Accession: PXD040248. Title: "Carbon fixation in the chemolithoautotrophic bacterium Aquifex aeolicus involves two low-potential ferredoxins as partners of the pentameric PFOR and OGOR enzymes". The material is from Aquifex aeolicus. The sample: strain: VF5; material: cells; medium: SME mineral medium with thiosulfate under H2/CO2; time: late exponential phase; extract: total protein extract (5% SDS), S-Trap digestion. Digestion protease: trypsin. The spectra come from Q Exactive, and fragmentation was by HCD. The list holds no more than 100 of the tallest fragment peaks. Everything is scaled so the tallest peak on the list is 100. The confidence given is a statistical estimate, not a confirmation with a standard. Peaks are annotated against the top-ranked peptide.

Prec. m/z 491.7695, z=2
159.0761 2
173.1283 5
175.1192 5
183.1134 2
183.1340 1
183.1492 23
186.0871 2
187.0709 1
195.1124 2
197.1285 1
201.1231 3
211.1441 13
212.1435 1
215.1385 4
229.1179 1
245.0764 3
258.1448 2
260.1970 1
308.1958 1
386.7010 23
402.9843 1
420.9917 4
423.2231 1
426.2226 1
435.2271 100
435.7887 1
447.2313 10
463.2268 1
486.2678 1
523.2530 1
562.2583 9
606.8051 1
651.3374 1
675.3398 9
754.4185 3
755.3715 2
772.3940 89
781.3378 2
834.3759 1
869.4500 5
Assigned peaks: y1 +R at 175.12, y4 +SQG at 447.23, y5 +D at 562.26, y6 +L at 675.34, y7 +P at 772.39, y7++ at 386.70, y8 +P at 869.45, y8++ at 435.23, b2 +IP at 211.14, b3 +P at 308.20, y7-NH3 at 755.37, y8-H2O++ at 426.22, a2 at 183.15, internal-QG at 186.09, internal-PP at 195.11, internal-LD-CO at 201.12, internal-LD at 229.12, internal-PPLD at 423.22
Proposed peptides:
1) IPPLDSQGR (confidence 0.99)
Calculated mass: 981.5243 Da
Error: +0.1 ppm
Matched intensity: 88%
Bond coverage: 6 of 8
Source protein: Hydrogenase small subunit (mbhS1, O66894)
Organism: Aquifex aeolicus